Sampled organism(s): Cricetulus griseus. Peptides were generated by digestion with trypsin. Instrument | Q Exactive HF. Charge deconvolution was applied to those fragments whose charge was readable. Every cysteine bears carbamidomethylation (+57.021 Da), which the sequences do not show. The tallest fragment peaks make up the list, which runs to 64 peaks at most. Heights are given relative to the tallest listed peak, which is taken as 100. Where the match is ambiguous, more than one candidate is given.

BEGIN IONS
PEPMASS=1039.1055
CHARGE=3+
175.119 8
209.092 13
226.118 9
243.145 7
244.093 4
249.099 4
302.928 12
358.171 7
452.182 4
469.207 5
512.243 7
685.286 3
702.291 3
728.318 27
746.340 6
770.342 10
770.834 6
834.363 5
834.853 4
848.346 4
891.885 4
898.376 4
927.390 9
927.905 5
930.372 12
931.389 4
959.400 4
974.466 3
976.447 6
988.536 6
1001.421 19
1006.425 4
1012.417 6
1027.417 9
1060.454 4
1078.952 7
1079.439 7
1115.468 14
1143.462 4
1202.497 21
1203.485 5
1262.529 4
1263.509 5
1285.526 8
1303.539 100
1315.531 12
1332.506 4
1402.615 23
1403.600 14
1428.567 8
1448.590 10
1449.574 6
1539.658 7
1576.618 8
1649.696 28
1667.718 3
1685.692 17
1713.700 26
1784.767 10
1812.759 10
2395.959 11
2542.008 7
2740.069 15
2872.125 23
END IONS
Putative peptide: NKDQSEQETSDADQHVTSNASDSESSYR (0.99)
Precursor mass error: +2.1 ppm | Intensity explained: 76% | Cleavages seen: 20 of 27 | Observed mass: 3114.295 Da
Annotated peaks: 175.119 y1, 512.243 y4, 728.318 y6, 930.372 y8, 1001.421 y9, 1115.468 y10, 1202.497 y11, 1303.539 y12, 1402.615 y13, 1539.658 y14, 770.342 y14++, 1667.718 y15, 834.363 y15++, 891.885 y16++, 927.390 y17++, 1078.952 y20++, 1143.462 y21++, 1315.531 y24++, 243.145 b2, 358.171 b3, 702.291 b6, 959.400 b8, 1060.454 b9, 1262.529 b11, 1448.590 b13, 1576.618 b14, 1713.700 b15, 1812.759 b16, 1285.526 y12-H2O, 1649.696 y15-H2O, 2395.959 y22-H2O, 1263.509 y23-NH3++, 2740.069 y25-H2O, 1428.567 y26-NH3++, 226.118 b2-NH3, 469.207 b4-NH3, 685.286 b6-NH3, 848.346 b15-H2O++, 898.376 b16-NH3++, 1685.692 a15, 1784.767 a16, 244.093 internal DQ